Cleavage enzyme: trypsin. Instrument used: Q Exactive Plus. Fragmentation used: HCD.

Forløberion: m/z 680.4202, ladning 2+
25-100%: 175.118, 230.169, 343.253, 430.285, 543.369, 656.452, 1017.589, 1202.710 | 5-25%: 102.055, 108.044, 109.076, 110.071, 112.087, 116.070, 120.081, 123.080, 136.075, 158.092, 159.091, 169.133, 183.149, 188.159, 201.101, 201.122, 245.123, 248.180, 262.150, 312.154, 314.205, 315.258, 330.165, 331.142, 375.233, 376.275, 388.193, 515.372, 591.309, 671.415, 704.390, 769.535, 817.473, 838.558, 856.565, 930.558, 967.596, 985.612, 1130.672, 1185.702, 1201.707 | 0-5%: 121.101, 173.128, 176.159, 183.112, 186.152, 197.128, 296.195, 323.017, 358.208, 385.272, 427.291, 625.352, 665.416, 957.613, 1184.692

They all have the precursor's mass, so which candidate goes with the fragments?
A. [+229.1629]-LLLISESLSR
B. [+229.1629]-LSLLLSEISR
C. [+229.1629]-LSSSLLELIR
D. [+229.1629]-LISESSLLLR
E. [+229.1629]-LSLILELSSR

[+229.1629]-LSLLLSEISR (B).

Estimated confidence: confident
Peak assignments:
102.055,immonium E
112.087,immonium R-NH3
158.092,y1-NH3
173.128,SL-CO internal
175.118,y1
183.112,SL-H2O internal
201.122,SL internal
230.169,tag ion
245.123,y2-NH3
262.150,y2
296.195,SLL-H2O internal
312.154,LSE-H2O internal
314.205,SLL internal
315.258,a1
330.165,LSE internal
343.253,b1
358.208,y3-NH3
375.233,y3
427.291,SLLL internal
430.285,b2
515.372,a3
543.369,b3
591.309,y5
656.452,b4
671.415,precursor-H2O²⁺
704.390,y6
769.535,b5
817.473,y7
838.558,b6-H2O
856.565,b6
930.558,y8
957.613,a7
967.596,b7-H2O
985.612,b7
1017.589,y9